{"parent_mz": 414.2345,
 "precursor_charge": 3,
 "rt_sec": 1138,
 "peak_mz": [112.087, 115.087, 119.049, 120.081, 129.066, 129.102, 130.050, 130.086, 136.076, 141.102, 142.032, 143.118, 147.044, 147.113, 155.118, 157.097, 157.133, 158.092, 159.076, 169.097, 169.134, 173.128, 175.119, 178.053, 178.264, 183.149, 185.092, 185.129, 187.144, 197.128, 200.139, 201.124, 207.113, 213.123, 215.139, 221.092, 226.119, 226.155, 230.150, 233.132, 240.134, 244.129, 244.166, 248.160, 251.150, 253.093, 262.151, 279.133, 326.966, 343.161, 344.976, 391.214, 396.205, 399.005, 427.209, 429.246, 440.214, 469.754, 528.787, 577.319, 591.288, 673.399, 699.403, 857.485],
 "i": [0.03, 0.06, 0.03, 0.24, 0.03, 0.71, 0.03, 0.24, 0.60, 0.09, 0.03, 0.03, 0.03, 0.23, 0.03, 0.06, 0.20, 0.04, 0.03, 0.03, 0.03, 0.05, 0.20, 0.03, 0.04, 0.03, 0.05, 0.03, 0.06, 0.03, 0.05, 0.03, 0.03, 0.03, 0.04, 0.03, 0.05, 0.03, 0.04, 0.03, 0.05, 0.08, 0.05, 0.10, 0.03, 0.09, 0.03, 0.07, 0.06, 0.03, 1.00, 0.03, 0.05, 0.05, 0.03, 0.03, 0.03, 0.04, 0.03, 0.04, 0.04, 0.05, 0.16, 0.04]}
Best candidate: ALHDKVDTLTK (0.90)
Mods: none
Molecular formula: C54H93N15O18
Theoretical neutral mass: 1239.6823 Da
Precursor error: -0.5 ppm
Explained intensity: 27%
Backbone bonds with an ion: 4 of 10
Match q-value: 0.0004
Residues whose order the peaks leave open: A1-L2, H3-V6, D7-L9
Peak identities: 129.102 = y1-H2O, 130.086 = y1-NH3, 147.113 = y1, 157.133 = a2, 185.129 = b2, 230.150 = y2-H2O, 248.160 = y2, 528.787 = y9^2, 577.319 = y5

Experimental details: Enzymatic digestion was performed using trypsin. Fragment spectra were generated by HCD and measured on Orbitrap Fusion Lumos.